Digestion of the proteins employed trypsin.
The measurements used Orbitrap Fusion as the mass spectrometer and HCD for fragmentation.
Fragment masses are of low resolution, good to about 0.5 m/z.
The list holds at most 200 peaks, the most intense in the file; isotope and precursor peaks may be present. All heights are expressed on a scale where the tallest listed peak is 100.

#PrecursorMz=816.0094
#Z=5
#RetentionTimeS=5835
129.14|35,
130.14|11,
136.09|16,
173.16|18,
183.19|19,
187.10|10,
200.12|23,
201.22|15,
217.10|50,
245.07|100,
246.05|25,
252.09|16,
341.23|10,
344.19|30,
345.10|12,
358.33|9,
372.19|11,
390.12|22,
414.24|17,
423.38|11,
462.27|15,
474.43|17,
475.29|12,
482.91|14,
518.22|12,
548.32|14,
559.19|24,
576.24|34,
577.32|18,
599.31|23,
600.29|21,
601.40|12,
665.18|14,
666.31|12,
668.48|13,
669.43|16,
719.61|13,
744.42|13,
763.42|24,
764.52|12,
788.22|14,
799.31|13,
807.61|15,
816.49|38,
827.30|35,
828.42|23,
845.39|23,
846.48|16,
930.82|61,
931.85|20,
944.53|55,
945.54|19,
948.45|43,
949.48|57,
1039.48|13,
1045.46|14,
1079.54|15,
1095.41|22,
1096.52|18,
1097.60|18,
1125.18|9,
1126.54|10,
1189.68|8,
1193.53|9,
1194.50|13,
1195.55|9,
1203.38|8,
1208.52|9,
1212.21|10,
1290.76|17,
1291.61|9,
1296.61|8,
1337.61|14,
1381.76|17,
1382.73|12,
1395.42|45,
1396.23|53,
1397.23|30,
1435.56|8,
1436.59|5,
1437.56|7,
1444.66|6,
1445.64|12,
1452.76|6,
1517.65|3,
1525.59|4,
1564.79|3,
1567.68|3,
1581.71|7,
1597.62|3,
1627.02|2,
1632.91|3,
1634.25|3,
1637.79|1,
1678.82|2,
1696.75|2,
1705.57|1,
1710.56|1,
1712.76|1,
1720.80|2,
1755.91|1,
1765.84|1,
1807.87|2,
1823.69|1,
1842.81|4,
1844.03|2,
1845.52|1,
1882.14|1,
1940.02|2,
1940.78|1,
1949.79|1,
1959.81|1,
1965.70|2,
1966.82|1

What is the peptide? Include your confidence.
KIGYNPATVPFVPISGWHGDNMLEASTNMPWFKGWK
Estimated probability: 99%

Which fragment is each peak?
mz,ion
390.12,y_3
518.22,y_4
665.18,y_5
948.45,y_7
1079.54,y_8
1193.53,y_9
1381.76,y_11
1452.76,y_12
1581.71,y_13
1125.18,y_19++
1395.42,y_24++
930.82,y_24+++
1444.66,y_25++
462.27,b_4
576.24,b_5
744.42,b_7
845.39,b_8
423.38,b_8++
944.53,b_9
1126.54,b_21++
129.14,y_1-H2O
372.19,y_3-H2O
1337.61,y_23-H2O++
559.19,b_5-NH3
827.30,b_8-H2O
1567.68,b_15-NH3
136.09,immonium Y
846.48,b_8 isotope
945.54,b_9 isotope
1382.73,y_11 isotope

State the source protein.
Elongation factor 1-alpha, oocyte form (eef1ao, P17507), residues 180 to 215; the same sequence is also encoded elsewhere (other genes: 2).

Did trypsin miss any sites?
Yes, 2; the enzyme did not cut after K1 and K33.

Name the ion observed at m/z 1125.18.
Peak at m/z 1125.18, assigned y_19++: the last 19 residues (HGDNMLEASTNMPWFKGWK), charge 2+.